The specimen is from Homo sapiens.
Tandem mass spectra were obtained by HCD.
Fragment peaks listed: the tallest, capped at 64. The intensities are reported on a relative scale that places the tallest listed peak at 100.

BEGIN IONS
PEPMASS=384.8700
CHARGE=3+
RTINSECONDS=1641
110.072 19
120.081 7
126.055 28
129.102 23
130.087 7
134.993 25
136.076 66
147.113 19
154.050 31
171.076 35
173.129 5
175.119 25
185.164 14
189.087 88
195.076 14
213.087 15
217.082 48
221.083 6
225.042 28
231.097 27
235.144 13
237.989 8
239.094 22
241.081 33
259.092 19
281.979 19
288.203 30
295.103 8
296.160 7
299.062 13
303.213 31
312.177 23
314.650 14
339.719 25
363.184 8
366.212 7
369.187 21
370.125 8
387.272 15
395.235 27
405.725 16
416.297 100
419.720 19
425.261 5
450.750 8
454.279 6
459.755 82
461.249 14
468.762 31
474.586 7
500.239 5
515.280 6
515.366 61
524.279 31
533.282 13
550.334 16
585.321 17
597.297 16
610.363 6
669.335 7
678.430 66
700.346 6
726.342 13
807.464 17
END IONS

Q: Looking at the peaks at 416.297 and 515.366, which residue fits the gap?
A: The distance between the peaks is 99.069, which fits the residue mass of valine (V), 99.068.

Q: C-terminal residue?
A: K, lysine.

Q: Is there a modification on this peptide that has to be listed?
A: Negative.

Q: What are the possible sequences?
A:
1. SEEEYVIRK (fairly confident, 90%)

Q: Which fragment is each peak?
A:
- y_1, 147.113
- y_2, 303.213
- y_3, 416.297
- y_4, 515.366
- y_5, 678.430
- y_5++, 339.719
- y_6, 807.464
- y_7++, 468.762
- y_8++, 533.282
- b_2, 217.082
- y_1-H2O, 129.102
- y_1-NH3, 130.087
- y_6-H2O++, 395.235
- y_7-H2O++, 459.755
- y_8-H2O++, 524.279
- a_2, 189.087
- EE-CO internal, 231.097
- EE-H2O internal, 241.081
- EE internal, 259.092
- imm. Y, 136.076

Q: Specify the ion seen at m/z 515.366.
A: m/z 515.366 is y_4: the last 4 residues (VIRK), charge 1+.

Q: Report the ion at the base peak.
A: The signal at m/z 416.297 is annotated y_3: the last 3 residues (IRK), charge 1+.